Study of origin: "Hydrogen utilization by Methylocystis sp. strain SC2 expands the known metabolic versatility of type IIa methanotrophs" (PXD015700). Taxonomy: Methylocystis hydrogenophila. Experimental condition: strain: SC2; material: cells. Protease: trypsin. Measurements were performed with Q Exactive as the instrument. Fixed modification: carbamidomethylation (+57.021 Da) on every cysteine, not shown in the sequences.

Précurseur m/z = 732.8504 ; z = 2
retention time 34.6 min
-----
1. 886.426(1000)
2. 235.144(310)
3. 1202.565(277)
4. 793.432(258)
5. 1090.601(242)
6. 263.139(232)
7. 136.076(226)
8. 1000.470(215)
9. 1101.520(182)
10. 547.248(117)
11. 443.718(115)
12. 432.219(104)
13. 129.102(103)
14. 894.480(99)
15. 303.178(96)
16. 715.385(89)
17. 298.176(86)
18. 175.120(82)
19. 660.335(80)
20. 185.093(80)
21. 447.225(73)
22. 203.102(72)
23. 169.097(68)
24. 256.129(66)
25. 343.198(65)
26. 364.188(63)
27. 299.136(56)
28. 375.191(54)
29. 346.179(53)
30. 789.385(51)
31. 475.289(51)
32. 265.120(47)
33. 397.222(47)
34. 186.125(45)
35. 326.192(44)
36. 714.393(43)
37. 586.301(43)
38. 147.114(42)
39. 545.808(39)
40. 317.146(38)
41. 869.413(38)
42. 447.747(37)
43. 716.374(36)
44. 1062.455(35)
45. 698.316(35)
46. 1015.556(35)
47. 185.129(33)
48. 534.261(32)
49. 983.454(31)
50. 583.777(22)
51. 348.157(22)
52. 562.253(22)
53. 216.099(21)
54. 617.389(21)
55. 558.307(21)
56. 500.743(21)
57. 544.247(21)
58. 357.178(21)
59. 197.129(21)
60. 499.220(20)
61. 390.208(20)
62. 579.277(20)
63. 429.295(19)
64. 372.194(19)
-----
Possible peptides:
* VYTTNPEIDEQR [99%]
Monoisotopic mass: 1463.6892 Da
Matched intensity: 64%
Cleavages seen: 9 of 11
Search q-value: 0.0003
From protein: Channel protein TolC (EHO51_00105, A0A3G8M0Y6)
Position in protein: 51-62
Peak assignments: 136.076 imm Y | 175.120 y1 | 185.093 internal TT-H2O | 203.102 internal TT | 216.099 internal TN | 235.144 a2 | 263.139 b2 | 265.120 internal YT | 299.136 internal TTN-H2O | 303.178 y2 | 317.146 internal TTN | 346.179 b3-H2O | 364.188 b3 | 432.219 y3 | 443.718 y7²⁺ | 447.225 b4-H2O | 500.743 y8²⁺ | 547.248 y4 | 562.253 b5-NH3 | 579.277 b5 | 660.335 y5 | 886.426 y7 | 983.454 y8-NH3 | 1000.470 y8 | 1101.520 y9 | 1202.565 y10